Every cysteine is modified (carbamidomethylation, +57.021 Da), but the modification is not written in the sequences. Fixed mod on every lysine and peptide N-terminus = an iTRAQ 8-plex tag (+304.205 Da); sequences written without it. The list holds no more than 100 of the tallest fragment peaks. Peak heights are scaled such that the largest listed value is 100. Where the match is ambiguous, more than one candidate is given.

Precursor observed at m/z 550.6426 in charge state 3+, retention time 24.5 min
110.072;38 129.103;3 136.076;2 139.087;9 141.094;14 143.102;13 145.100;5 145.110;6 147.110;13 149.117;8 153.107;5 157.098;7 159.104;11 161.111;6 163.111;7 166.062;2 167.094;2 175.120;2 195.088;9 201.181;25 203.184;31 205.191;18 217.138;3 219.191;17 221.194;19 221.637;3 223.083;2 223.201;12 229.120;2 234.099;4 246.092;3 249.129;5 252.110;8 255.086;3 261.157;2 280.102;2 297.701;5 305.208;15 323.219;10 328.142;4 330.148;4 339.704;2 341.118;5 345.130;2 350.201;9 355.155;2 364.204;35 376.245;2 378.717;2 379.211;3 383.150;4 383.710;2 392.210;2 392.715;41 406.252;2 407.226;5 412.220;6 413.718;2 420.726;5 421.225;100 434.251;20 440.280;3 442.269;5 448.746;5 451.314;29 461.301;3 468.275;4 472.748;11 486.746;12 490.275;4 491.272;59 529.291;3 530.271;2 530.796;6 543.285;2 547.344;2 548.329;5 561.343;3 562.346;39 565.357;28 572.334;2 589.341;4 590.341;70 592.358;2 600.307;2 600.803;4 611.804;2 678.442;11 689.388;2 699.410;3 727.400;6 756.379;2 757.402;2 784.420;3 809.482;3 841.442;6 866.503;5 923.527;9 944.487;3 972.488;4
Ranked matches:
- EGVHGGMINK (almost certain)
Modified residues: only the fixed ones | Monoisotopic mass: 1648.9180 Da | Mass error: -7.3 ppm | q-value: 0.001 | Measured neutral mass: 1648.906 Da
Fragment ions: imm(H) (110.072) | int(GV-CO) (129.103) | int(GV) (157.098) | int(HG-CO) (167.094) | int(HG) (195.088) | int(HGG) (252.110) | b4^2+ (364.204) | int(HGGM) (383.150) | b5-H2O^2+ (383.710) | b5^2+ (392.715) | b6-H2O^2+ (412.220) | b6^2+ (421.225) | b1 (434.251) | y1 (451.314) | b7^2+ (486.746) | b2 (491.272) | y7^2+ (530.796) | b8^2+ (543.285) | y2-H2O (547.344) | y2-NH3 (548.329) | a3 (562.346) | y2 (565.357) | b3-H2O (572.334) | b3 (590.341) | b9^2+ (600.307) | y3 (678.442) | a4 (699.410) | b4 (727.400) | b5 (784.420) | y4 (809.482) | b6 (841.442) | y5 (866.503) | y6 (923.527) | a7 (944.487) | b7 (972.488)

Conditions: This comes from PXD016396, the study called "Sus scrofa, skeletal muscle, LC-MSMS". Material from Sus scrofa domesticus was analysed. Muscle lysed in SDS/urea buffer with PMSF, reduced with TCEP, alkylated with iodoacetamide, trypsin digested, iTRAQ 8-plex labelled, pooled and fractionated; nano-LC-MS/MS on an Orbitrap instrument. The sample: run type: fraction series; strain: Duroc x Landrace x Large White crossbred; material: longissimus dorsi skeletal muscle; multiplexed diets: control (1.31% lysine), lysine deficiency (0.83% lysine), lysine rescue, pooled reference; fraction: 12. Proteolysis was carried out with trypsin. The fragmentation method was HCD, and the measurements were made on Orbitrap Fusion.